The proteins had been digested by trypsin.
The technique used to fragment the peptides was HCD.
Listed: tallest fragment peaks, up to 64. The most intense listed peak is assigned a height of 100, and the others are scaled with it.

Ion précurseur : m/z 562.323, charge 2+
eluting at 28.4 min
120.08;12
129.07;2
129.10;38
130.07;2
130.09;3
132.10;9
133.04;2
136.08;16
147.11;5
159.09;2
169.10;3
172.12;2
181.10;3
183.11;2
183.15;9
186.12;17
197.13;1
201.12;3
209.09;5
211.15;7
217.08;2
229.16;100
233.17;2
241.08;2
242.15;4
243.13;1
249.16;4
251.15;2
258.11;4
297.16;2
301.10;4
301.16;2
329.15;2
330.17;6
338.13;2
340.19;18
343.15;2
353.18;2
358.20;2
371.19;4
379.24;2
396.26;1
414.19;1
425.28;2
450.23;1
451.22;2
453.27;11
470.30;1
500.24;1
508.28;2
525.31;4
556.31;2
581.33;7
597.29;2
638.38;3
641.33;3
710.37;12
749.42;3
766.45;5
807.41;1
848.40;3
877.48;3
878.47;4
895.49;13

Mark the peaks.
y2+ at 229.16, y3-H2O+ at 340.19, b2+ at 186.12, b8+ at 895.49, y6-H2O+ at 710.37, internal PLEL at 453.27, y1+ at 132.10, y5-H2O+ at 581.33, y2-H2O+ at 211.15, b7+ at 766.45, b8-NH3+ at 878.47, internal ELQ at 371.19, b5+ at 525.31, internal QE at 258.11, internal LQ at 242.15, b6+ at 638.38, b7-NH3+ at 749.42, b2-NH3+ at 169.10, b8-H2O+ at 877.48, internal ELQ-H2O at 353.18, b4-NH3+ at 379.24, y3+ at 358.20, b5-NH3+ at 508.28, b4+ at 396.26, internal ELQE at 500.24, internal LE at 243.13

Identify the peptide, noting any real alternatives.
1) GKPLELQEPI, 99%

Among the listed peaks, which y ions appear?
y1, y2 and y3.

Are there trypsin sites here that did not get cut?
No, none.

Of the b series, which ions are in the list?
b2, b4, b5, b6, b7 and b8.